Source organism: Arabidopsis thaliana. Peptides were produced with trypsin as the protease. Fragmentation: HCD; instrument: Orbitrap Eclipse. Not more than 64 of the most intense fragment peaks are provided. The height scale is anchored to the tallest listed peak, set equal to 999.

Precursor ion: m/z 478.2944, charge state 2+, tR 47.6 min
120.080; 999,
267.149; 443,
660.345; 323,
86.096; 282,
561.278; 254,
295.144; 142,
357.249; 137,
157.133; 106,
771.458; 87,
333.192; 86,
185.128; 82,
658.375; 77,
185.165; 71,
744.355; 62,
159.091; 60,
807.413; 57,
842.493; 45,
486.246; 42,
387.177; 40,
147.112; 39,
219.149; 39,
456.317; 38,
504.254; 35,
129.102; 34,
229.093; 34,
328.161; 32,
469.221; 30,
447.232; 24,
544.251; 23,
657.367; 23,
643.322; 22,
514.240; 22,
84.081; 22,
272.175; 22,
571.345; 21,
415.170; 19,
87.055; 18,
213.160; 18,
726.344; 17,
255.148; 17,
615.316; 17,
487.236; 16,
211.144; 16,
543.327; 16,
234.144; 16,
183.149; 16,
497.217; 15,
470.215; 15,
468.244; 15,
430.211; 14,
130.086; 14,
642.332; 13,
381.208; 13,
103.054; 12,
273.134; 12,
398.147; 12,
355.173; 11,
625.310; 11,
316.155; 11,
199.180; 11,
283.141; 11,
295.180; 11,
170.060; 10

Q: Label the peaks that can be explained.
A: 147.112 = y1 | 357.249 = y3 | 456.317 = y4 | 571.345 = y5 | 658.375 = y6 | 771.458 = y7 | 842.493 = y8 | 185.128 = b2 | 129.102 = y1-H2O | 130.086 = y1-NH3 | 157.133 = a2 | 84.081 = immonium K-NH3 | 86.096 = immonium L/I

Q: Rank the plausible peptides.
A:
1) LALSDVPLK [secure, 99%]